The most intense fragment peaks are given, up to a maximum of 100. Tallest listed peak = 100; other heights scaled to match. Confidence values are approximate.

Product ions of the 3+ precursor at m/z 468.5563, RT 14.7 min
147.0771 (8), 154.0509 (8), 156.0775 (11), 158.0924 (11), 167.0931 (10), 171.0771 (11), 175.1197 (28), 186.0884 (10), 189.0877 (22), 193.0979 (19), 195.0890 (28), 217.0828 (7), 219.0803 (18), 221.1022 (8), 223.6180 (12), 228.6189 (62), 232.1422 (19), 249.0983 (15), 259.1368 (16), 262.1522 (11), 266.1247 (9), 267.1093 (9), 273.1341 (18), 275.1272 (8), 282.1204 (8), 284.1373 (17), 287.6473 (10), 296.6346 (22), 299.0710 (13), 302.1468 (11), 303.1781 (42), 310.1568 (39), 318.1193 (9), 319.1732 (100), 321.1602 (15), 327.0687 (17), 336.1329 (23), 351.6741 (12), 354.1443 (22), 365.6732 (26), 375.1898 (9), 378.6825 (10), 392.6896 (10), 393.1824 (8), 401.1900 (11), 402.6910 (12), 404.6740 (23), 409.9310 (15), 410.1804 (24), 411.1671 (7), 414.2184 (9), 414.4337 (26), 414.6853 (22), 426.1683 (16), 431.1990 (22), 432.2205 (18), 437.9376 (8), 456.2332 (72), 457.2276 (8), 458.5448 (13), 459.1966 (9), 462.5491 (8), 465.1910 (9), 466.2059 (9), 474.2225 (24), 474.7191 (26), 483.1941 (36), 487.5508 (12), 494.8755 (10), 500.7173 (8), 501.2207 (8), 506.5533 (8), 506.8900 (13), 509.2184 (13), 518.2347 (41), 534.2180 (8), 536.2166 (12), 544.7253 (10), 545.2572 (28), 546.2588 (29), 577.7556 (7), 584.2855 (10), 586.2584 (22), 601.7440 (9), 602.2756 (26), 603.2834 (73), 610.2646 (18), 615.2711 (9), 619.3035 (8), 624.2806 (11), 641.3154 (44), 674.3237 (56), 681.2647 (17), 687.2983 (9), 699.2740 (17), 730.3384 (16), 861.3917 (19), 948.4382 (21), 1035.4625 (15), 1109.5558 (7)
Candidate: GAHHAAGQAGNEAGR
Confidence in the match: 99%
Mods: none
Calculated monoisotopic mass: 1402.6450 Da
Bonds covered: 11 of 14
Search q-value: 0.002
Measured neutral mass: 1402.647 Da
Order taken from the database: G1-H3, H4-A5
Annotated peaks: 175.1197 = y1 | 232.1422 = y2 | 303.1781 = y3 | 432.2205 = y4 | 546.2588 = y5 | 603.2834 = y6 | 302.1468 = y6++ | 674.3237 = y7 | 266.1247 = b3 | 474.2225 = b5 | 545.2572 = b6 | 273.1341 = b6++ | 602.2756 = b7 | 730.3384 = b8 | 365.6732 = b8++ | 401.1900 = b9++ | 615.2711 = b14++ | 158.0924 = y1-NH3 | 586.2584 = y6-NH3 | 392.6896 = y8-H2O++ | 393.1824 = y8-NH3++ | 577.7556 = b13-H2O++ | 462.5491 = prec-H2O+++

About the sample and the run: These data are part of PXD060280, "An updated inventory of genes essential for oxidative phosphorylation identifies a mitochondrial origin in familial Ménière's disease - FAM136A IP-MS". This sample is of Homo sapiens origin. The peptides result from digestion with trypsin. Setup: Orbitrap Exploris 480, HCD.